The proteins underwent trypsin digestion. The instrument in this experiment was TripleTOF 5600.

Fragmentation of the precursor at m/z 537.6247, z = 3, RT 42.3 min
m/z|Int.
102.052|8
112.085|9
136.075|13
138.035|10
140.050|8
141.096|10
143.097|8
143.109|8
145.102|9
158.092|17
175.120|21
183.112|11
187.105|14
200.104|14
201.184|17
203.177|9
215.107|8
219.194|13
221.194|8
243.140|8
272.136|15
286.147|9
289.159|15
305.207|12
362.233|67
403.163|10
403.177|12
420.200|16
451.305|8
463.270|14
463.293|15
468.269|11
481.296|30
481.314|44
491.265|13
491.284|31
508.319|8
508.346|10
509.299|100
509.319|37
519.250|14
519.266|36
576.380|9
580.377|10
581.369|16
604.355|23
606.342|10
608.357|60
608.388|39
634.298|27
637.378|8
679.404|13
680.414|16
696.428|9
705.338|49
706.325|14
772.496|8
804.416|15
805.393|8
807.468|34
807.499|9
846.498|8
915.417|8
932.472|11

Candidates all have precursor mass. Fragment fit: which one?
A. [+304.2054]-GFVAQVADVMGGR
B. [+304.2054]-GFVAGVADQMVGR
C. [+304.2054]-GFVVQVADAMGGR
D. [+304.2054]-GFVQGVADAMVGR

Answer: A, [+304.2054]-GFVAQVADVMGGR. Matched b and y ions stand at 12 for A, 6 for B, 5 for C and 3 for D.

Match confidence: 99%
Peaks accounted for: b2 = 509.30, b1 = 362.23, y7 = 705.34, a2 = 481.31, y5 = 519.27, b5 = 807.47, b2-H2O = 491.28, y6 = 634.30, y1 = 175.12, y1-NH3 = 158.09, y4 = 420.20, y3-NH3 = 272.14, y8 = 804.42, y3 = 289.16, AQ internal = 200.10, b4 = 679.40, y4-NH3 = 403.18, y9 = 932.47, DVMG internal = 403.16, a3 = 580.38, imm R-NH3 = 112.09